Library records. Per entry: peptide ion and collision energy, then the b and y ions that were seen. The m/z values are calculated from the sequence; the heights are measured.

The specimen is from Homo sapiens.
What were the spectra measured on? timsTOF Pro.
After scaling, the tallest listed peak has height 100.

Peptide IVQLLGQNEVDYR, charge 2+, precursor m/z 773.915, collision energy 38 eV
213.160	87	b2
338.182	31	y2
341.218	54	b3
453.209	58	y3
454.302	75	b4
552.278	33	y4
567.386	70	b5
624.408	60	b6
681.320	57	y5
752.466	17	b7
795.363	41	y6
923.422	47	y7
980.443	58	y8
995.552	25	b9
1093.527	100	y9
1094.620	23	b10
1206.611	33	y10

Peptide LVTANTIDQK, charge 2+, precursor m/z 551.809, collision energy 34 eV
275.171	73	y2
390.198	81	y3
503.282	50	y4
604.330	46	y5
718.373	49	y6
789.410	79	y7
890.458	100	y8

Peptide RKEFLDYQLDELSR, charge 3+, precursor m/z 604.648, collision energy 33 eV
375.235	25	y3
430.727	100	y7^2+
540.777	83	b8^2+
561.314	38	b4
619.305	81	y5
674.398	21	b5
732.389	95	y6
789.425	87	b6
860.447	77	y7
952.489	37	b7
1023.511	42	y8
1080.547	39	b8
1138.537	35	y9
1251.622	73	y10

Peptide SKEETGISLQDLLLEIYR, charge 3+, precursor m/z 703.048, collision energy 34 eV
338.182	58	y2
416.706	58	b8^2+
451.266	39	y3
473.248	47	b9^2+
474.219	51	b4
537.277	61	b10^2+
575.267	57	b5
580.309	83	y4
594.791	59	b11^2+
632.289	42	b6
651.333	55	b12^2+
693.393	100	y5
745.373	43	b7
806.477	38	y6
832.405	5	b8
919.561	39	y7
945.489	37	b9
946.504	23	y16^2+
1034.588	30	y8
1073.547	45	b10
1162.647	29	y9
1188.574	5	b11
1275.731	24	y10
1301.658	19	b12
1362.763	32	y11

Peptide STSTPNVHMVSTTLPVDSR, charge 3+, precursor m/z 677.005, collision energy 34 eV
476.246	74	y4
527.753	87	b10^2+
573.299	70	y5
686.383	19	y6
787.431	61	y7
877.449	100	y16^2+
888.479	52	y8
920.965	73	y17^2+
975.511	47	y9
1054.499	23	b10
1074.579	36	y10